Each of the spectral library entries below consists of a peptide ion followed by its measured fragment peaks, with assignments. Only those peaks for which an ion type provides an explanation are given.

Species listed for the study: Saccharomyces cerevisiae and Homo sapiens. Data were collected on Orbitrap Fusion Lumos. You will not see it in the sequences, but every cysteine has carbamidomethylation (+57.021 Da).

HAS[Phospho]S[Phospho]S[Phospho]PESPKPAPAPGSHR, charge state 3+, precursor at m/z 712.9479
169.098 9 <int PA>
175.119 8 <y1>
181.109 5 <a2>
185.093 2 <int SP>
209.104 25 <b2>
226.156 36 <int PK>
277.147 5 <y5 2+>
278.126 8 <b3-H3PO4>
313.188 6 <int SPK>
337.188 2 <int PAPA>
361.192 13 <y7 2+>
376.103 3 <b3>
394.246 4 <int PKPA>
396.711 2 <y8 2+>
445.124 2 <b4-H3PO4>
445.237 14 <y9 2+>
509.284 3 <y10 2+>
553.287 23 <y5>
557.812 8 <y11 2+>
601.328 9 <y12 2+>
607.299 4 <y6-NH3>
612.123 7 <b5-H3PO4>
624.323 5 <y6>
680.291 24 <parent-H3PO4 3+>
704.351 2 <y7-NH3>
705.367 3 <y14-H2O 2+>
706.945 2 <parent-H2O 3+>
721.375 59 <y7>
748.884 3 <y15-H3PO4 2+>
792.412 12 <y8>
832.386 2 <y16-H3PO4 2+>
838.219 6 <b7-H3PO4>
872.444 3 <y9-NH3>
889.466 100 <y9>
925.251 5 <b8-H3PO4>
936.196 4 <b7>
1005.218 11 <b8-H2O>
1017.561 2 <y10>
1114.610 3 <y11>
1150.397 3 <b10-H3PO4>
Conf.: very high

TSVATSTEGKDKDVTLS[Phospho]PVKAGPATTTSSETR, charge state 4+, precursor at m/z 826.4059
159.113 9 <int SV-CO>
161.093 46 <a2>
171.077 18 <b2-H2O>
171.113 7 <int VA>
175.119 8 <y1>
187.108 7 <int SV>
189.088 63 <b2>
226.120 8 <int AGP>
270.146 82 <b3-H2O>
276.168 38 <y2>
288.157 30 <b3>
325.225 6 <int PVK>
341.183 9 <b4-H2O>
359.194 20 <b4>
396.262 6 <int PVKA>
442.232 9 <b5-H2O>
492.243 20 <y4>
525.759 8 <y10 2+>
579.276 51 <y5>
653.836 31 <y13 2+>
660.819 8 <b13 2+>
680.323 61 <y6>
751.896 48 <y15 2+>
781.371 53 <y7>
786.407 26 <y16-H3PO4 2+>
801.911 9 <parent-H3PO4 4+>
802.159 8 <parent-H3PO4 4+ isotope>
802.412 13 <parent-H3PO4 4+ 2nd isotope>
822.156 8 <parent-NH3 4+>
822.409 7 <parent-NH3 4+ isotope>
835.398 7 <y16 2+>
842.947 21 <y17-H3PO4 2+>
851.934 7 <b17-H3PO4 2+>
882.419 44 <y8>
893.475 16 <y18-H3PO4 2+>
919.455 7 <y26 3+>
942.465 13 <y18 2+>
943.002 10 <y19-H3PO4 2+>
948.465 14 <y27 3+>
953.458 16 <y9>
982.147 16 <y28 3+>
982.481 39 <y28 3+ isotope>
992.000 7 <y19 2+>
1005.824 25 <y29 3+>
1006.166 61 <y29 3+ isotope>
1038.848 13 <y30 3+>
1050.509 58 <y10>
1064.561 6 <y21-H3PO4 2+>
1089.528 6 <y11-H2O>
1107.531 96 <y11>
1122.083 10 <y22-H3PO4 2+>
1122.589 16 <y22-H3PO4 2+ isotope>
1160.565 7 <y12-H2O>
1178.568 100 <y12>
1214.636 9 <y24-H3PO4 2+>
1263.632 6 <y24 2+>
1306.662 19 <y13>
1502.781 7 <y15>
Conf.: very high

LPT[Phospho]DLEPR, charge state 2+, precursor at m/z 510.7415
102.055 6 <immonium E>
112.087 7 <immonium R-NH3>
175.119 38 <y1>
183.150 62 <a2>
211.145 43 <b2>
227.103 7 <int EP>
356.686 19 <y6-H3PO4 2+>
405.213 100 <y7-H3PO4 2+>
454.199 6 <y7 2+>
461.755 94 <parent-H3PO4 2+>
629.322 18 <y5>
712.364 96 <y6-H3PO4>
809.417 17 <y7-H3PO4>
810.341 18 <y6>
Conf.: very high